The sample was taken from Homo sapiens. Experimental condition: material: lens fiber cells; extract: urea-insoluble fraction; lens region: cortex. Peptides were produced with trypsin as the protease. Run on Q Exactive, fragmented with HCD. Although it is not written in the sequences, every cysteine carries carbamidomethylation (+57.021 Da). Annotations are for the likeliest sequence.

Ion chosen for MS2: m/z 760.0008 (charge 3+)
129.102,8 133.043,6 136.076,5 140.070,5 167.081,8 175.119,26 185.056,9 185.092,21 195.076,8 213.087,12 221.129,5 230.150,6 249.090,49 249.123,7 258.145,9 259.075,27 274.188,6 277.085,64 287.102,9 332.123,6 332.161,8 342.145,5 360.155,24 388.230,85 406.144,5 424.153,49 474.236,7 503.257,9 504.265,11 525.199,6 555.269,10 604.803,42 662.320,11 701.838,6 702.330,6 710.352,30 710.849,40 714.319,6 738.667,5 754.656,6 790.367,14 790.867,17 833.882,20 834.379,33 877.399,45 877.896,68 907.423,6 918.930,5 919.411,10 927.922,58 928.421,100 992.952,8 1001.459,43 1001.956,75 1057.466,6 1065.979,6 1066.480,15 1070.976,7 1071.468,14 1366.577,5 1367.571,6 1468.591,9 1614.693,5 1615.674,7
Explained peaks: 175.119 (y1), 274.188 (y2), 388.230 (y3), 503.257 (y4), 555.269 (y9 2+), 604.803 (y10 2+), 710.352 (y12 2+), 790.367 (y13 2+), 833.882 (y14 2+), 877.399 (y15 2+), 927.922 (y16 2+), 1001.459 (y17 2+), 1065.979 (y18 2+), 277.085 (b2), 424.153 (b3), 525.199 (b4), 701.838 (y12-NH3 2+), 919.411 (y16-NH3 2+), 992.952 (y17-NH3 2+), 1057.466 (y18-NH3 2+), 213.087 (b2-CH4SO), 259.075 (b2-H2O), 360.155 (b3-CH4SO), 406.144 (b3-H2O), 249.090 (a2), 738.667 (precursor-CH4SO 3+), 221.129 (int. FT-CO), 249.123 (int. FT), 133.043 (Imm-C(cam)), 710.849 (y12 2+ isotope), 790.867 (y13 2+ isotope), 834.379 (y14 2+ isotope), 877.896 (y15 2+ isotope), 928.421 (y16 2+ isotope), 1001.956 (y17 2+ isotope)
Best hit: M[Oxidation]EFTSSCPNVSERSFDNVR
Reliability: 99%
PTMs: oxidation on M1; Molecular formula: C93H144N28O35S2; Precursor mass error: +0.7 ppm; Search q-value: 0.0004; From protein: Beta-crystallin A3 (CRYBA1, P05813); Protein positions: 46-64; Taxon: Homo sapiens; Precursor neutral mass: 2276.981 Da; Order taken from the database: P8-N9, S11-F15